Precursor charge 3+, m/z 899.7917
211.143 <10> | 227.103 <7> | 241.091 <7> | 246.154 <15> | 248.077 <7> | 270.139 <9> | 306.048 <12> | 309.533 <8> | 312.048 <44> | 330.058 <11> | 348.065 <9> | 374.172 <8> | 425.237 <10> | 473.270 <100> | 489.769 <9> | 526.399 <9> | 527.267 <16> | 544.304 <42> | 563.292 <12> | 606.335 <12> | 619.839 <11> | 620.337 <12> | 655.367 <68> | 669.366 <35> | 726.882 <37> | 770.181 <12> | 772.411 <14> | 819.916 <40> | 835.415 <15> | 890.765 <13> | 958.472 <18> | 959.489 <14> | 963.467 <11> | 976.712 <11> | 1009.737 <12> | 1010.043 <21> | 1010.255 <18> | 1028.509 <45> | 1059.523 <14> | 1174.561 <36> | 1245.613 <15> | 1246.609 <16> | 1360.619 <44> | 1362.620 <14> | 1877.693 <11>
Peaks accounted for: y(5) (473.27) | y(6) (544.30) | y(8) (772.41) | y(10) (958.47) | y(11) (1059.52) | y(12) (1174.56) | y(13) (1245.61) | y(14) (1360.62) | y(17)(2+) (835.42) | b(4) (527.27) | b(5) (655.37) | b(9)(2+) (563.29) | b(10)(2+) (619.84) | b(11)(2+) (669.37) | b(12)(2+) (726.88) | b(14)(2+) (819.92) | b(17)(2+) (963.47) | int. PL (211.14) | int. PE (227.10) | int. PEF (374.17) | int. PLVD (425.24) | b(10)(2+)+i (620.34) | y(13)+i (1246.61)
Plausible peptides:
1) [Formyl]-WRGVKPEFPLVDADTGEEVAPAGTK (likely, 80%)
2) other (long shot, 20%)
Neutral mass: 2696.353 Da

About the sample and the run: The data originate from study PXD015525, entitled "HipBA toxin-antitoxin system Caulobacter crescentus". The biological material was derived from Caulobacter vibrioides NA1000. The sample: strain: NA1000; material: cells; genotype: wild type; time: exponential phase; medium: PYE; extract: SCX fraction, IMAC phosphopeptide enrichment. Proteolysis was carried out with trypsin. Setup: Q Exactive, HCD.